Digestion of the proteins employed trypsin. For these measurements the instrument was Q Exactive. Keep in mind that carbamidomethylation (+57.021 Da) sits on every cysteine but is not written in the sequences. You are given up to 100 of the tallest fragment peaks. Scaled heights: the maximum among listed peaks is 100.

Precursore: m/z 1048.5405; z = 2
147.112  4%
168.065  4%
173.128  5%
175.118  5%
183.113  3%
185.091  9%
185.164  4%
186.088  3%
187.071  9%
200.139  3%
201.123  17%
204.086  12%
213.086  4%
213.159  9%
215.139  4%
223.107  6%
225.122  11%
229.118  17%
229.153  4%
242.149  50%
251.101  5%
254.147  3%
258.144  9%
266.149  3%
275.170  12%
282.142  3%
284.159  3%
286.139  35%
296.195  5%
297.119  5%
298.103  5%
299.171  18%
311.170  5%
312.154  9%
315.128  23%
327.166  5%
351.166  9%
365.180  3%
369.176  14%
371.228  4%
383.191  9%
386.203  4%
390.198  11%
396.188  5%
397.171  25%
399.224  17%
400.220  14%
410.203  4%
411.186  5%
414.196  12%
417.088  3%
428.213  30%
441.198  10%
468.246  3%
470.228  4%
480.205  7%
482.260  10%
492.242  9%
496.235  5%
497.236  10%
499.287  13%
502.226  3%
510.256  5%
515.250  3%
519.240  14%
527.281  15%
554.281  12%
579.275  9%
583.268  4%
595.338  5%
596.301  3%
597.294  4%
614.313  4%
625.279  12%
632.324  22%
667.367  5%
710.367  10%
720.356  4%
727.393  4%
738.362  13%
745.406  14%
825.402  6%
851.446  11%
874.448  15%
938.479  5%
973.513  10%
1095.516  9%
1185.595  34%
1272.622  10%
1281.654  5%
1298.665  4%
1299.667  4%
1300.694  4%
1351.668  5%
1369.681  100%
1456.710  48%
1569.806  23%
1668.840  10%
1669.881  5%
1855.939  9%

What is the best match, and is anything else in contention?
{"LQGEVLSPSPDVEIIEDGAK": "confident"}

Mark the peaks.
* 147.112 = y1
* 185.091 = int SP
* 185.164 = int VL-CO
* 186.088 = int QG
* 187.071 = int GE
* 200.139 = y2-H2O
* 201.123 = y2-NH3
* 213.086 = int PD
* 213.159 = int VL
* 225.122 = b2-NH3
* 229.118 = int EV
* 242.149 = b2
* 258.144 = y3-NH3
* 275.170 = y3
* 282.142 = b3-NH3
* 286.139 = int GEV
* 297.119 = int QGE-H2O
* 299.171 = b3
* 312.154 = int PDV
* 315.128 = int QGE
* 369.176 = int SPSP
* 390.198 = y4
* 397.171 = int PSPD
* 399.224 = int GEVL
* 400.220 = a4
* 410.203 = b4-H2O
* 411.186 = b4-NH3
* 414.196 = int QGEV
* 428.213 = b4
* 441.198 = int PDVE
* 496.235 = int PSPDV
* 499.287 = a5
* 510.256 = b5-NH3
* 519.240 = y5
* 527.281 = b5
* 554.281 = int PDVEI
* 614.313 = y6-H2O
* 625.279 = int PSPDVE
* 632.324 = y6
* 667.367 = int PDVEII
* 710.367 = b7-NH3
* 727.393 = b7
* 745.406 = y7
* 874.448 = y8
* 973.513 = y9
* 1185.595 = y11
* 1272.622 = y12
* 1351.668 = b13
* 1369.681 = y13
* 1456.710 = y14
* 1569.806 = y15

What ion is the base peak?
m/z 1369.681 is labelled y13, which refers to the last 13 residues (PSPDVEIIEDGAK), charge 1+.

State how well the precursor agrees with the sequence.
We calculate m/z 1048.5415, so the error is -1.0 ppm.